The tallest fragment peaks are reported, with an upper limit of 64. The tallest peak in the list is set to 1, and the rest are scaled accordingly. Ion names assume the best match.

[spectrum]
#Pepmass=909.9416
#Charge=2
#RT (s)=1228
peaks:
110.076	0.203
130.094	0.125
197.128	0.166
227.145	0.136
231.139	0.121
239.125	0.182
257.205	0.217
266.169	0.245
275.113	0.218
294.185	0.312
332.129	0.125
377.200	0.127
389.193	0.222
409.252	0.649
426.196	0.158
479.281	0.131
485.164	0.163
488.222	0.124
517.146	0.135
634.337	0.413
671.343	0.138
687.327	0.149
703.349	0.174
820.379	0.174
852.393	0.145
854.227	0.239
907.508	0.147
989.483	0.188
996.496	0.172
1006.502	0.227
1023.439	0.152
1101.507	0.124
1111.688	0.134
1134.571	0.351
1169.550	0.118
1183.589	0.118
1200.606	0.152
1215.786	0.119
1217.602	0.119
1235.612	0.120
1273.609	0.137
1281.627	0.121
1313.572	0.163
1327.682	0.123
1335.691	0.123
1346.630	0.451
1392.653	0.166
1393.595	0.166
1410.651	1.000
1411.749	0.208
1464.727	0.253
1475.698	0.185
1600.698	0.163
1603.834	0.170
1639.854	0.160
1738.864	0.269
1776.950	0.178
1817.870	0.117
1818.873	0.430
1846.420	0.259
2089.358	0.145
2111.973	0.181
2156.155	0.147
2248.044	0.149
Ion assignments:
409.252 → y(4)
634.337 → b(6)
1006.502 → b(9)
1134.571 → b(10)
1281.627 → b(11)
1410.651 → b(12)
197.128 → y(2)-18
294.185 → y(3)-18
989.483 → b(9)-17
1392.653 → b(12)-18
1393.595 → b(12)-17
Likeliest peptide: GPITHQWSVQM[+15.9949]EPPVP (90%)
Chemical formula: C82H123N21O24S | Cleavages seen: 5 of 15 | Protein: Integrin alpha-L (ITGAL, P20701) | Observed mass: 1817.869 Da

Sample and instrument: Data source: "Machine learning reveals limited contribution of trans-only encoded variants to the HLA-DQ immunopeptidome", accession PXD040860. In terms of species, the sample is from Homo sapiens. Experimental condition: run type: fraction series; strain: IHW09084; material: HLA-homozygous B lymphoblastoid cells; medium: RPMI with 15% fetal bovine serum and sodium pyruvate; extract: HLA-DQ-bound peptides (SPVL3 antibody affinity eluate); fraction: RP-HPLC fraction 23. Undigested sample; no protease applied. Data were collected on TripleTOF 5600.